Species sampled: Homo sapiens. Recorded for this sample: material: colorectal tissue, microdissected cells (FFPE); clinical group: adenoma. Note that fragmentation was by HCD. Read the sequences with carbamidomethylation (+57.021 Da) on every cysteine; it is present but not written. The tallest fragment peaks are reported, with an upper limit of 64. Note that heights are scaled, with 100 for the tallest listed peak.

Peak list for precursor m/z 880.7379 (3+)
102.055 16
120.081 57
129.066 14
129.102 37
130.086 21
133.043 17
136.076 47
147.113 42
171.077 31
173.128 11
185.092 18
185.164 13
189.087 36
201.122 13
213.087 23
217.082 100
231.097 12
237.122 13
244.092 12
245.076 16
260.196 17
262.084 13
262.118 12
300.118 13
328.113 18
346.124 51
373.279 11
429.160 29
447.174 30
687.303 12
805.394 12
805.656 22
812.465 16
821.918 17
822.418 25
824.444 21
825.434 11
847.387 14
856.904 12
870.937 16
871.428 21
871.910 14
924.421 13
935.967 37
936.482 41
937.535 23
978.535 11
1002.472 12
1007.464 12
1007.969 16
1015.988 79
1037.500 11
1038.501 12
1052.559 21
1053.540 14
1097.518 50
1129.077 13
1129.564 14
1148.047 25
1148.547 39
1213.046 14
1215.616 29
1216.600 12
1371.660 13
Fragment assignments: 147.113 y1 +K | 260.196 y2 +L | 824.444 y6 | 937.535 y7 +I | 1052.559 y8 +D | 1215.616 y9 +Y | 821.918 y13(2+) | 935.967 y15(2+) +ID | 1015.988 y16(2+) +C | 1097.518 y17(2+) +Y | 1148.047 y18(2+) +T | 217.082 b2 +TD | 346.124 b3 +E | 447.174 b4 +T | 129.102 y1-H2O | 130.086 y1-NH3 | 1007.464 y16-NH3(2+) | 328.113 b3-H2O | 429.160 b4-H2O | 189.087 a2 | 213.087 internal-ET-H2O | 231.097 internal-ET | 244.092 internal-NE | 245.076 internal-DE | 102.055 immonium E | 120.081 immonium F | 133.043 immonium C(cam) | 136.076 immonium Y | 822.418 y13(2+) iso1 | 1007.969 y16-NH3(2+) iso1 | 1148.547 y18(2+) iso1
Best candidate: TDETYCIDNEALYDICFRTLK
Match probability: 0.99
Monoisotopic mass: 2639.1884 Da
Intensity explained: 66%
Precursor neutral mass: 2639.192 Da